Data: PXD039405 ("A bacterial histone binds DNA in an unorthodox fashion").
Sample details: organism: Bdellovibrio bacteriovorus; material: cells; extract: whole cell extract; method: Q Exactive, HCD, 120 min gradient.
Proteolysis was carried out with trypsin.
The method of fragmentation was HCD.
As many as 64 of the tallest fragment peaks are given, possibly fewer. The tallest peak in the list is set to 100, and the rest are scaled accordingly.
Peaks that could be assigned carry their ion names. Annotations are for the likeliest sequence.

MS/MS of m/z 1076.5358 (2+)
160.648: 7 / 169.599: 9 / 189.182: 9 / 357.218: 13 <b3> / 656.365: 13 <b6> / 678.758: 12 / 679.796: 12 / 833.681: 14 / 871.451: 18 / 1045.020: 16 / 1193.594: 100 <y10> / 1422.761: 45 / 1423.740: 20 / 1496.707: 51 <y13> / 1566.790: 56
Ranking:
  KVEADLSSEFTAEELDQLK (60%)
Precursor neutral mass: 2151.057 Da